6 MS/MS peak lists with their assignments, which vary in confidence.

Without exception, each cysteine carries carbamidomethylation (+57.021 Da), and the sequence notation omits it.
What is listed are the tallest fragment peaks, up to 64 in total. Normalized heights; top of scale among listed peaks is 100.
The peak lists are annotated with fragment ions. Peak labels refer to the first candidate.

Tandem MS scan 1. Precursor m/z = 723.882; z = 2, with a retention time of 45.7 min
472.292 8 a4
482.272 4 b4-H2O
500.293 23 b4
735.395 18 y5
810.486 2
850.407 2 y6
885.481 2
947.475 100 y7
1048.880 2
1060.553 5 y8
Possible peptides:
1. [Gln->pyro-Glu]-QFKIPDWFLNR: 0.90
Theoretical neutral mass: 1445.7456 Da

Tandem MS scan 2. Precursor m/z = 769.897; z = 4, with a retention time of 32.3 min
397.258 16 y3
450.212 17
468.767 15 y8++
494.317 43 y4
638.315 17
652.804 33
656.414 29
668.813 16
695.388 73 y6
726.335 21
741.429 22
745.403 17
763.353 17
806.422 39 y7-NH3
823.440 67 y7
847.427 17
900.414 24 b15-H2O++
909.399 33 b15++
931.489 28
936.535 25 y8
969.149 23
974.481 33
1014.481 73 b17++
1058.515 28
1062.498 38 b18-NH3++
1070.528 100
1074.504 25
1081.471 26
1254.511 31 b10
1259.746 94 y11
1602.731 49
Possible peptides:
1. GVEFEYREEDFSNKSPLLLQSNPIHK: 0.90
Theoretical neutral mass: 3075.5302 Da

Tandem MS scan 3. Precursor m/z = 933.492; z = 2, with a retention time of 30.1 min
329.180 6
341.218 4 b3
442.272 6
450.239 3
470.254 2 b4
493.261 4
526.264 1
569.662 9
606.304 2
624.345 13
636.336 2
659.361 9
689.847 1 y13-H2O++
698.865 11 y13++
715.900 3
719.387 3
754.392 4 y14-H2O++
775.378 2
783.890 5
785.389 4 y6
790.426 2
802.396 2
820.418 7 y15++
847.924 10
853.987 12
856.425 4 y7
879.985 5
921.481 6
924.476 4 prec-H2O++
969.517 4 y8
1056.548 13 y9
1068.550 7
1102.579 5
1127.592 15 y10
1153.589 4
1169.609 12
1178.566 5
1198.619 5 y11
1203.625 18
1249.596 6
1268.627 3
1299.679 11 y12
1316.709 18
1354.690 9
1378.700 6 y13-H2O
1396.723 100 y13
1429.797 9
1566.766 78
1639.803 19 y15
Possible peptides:
1. IINEPTAASLAYGFDRK: 0.99
Theoretical neutral mass: 1864.9683 Da

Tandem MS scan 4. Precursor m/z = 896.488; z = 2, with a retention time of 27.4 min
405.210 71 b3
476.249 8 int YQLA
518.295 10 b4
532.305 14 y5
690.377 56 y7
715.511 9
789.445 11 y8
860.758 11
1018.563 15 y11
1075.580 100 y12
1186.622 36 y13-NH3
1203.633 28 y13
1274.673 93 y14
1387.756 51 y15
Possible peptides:
1. LYQLAQGGTAVGTGLNTK: 0.45
2. IYQLAQGGTAVGTGLNTK: 0.45

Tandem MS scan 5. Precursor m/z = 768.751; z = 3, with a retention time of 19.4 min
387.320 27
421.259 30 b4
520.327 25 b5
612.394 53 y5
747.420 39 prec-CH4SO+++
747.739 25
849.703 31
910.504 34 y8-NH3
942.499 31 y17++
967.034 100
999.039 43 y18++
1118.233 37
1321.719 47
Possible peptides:
1. AHVIVM[Oxidation]GATNRPNSIDPALRR: 0.60

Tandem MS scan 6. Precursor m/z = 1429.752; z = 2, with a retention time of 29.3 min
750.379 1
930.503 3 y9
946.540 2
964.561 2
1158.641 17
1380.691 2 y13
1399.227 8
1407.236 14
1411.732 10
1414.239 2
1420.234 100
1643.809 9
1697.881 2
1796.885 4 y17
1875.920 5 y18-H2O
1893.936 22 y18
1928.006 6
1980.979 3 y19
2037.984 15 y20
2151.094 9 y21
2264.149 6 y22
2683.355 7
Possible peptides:
1. [Acetyl]-HTVSKLIGSPPGYVGYTEGGQLTEAVR: 0.80
2. HTVSK[Acetyl]LIGSPPGYVGYTEGGQLTEAVR: 0.10

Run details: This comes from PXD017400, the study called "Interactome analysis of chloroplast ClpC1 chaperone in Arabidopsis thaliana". The sample material stems from Arabidopsis thaliana. Digest: trypsin. Spectrometer: Q Exactive.